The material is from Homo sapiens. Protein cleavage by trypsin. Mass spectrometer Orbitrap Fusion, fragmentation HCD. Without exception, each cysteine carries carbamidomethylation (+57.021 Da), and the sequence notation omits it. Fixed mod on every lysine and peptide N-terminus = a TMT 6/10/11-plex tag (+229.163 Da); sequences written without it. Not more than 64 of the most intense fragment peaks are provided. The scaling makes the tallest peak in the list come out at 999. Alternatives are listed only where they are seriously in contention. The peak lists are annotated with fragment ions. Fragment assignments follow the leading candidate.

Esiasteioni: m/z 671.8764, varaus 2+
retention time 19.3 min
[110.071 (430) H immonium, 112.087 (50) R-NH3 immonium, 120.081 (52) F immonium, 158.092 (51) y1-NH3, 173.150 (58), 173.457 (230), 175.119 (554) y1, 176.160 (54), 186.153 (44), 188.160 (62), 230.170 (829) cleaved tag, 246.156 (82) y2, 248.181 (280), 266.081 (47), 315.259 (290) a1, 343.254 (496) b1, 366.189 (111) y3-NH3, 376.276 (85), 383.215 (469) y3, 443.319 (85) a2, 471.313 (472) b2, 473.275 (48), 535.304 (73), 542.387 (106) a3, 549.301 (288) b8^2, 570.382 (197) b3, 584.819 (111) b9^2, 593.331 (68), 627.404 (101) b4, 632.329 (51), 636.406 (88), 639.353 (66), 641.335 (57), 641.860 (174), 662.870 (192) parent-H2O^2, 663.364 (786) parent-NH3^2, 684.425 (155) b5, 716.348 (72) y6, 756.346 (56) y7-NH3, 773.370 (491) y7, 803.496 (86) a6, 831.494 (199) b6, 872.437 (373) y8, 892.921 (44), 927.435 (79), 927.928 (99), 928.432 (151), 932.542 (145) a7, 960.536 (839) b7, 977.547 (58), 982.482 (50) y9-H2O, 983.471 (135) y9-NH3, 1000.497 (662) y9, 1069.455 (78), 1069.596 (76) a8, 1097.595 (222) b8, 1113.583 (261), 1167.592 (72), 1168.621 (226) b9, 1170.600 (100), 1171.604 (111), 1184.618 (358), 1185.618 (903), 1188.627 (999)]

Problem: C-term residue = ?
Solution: R = arginine.

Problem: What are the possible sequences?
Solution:
  LQVGGFEHAR, confident, 99%

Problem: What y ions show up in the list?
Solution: y1, y2, y3, y6, y7, y8 and y9.

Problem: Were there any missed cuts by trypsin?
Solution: Missed cleavages: none.

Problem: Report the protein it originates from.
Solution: Mitochondrial thiamine pyrophosphate carrier (SLC25A19, Q9HC21), residues 244 to 253.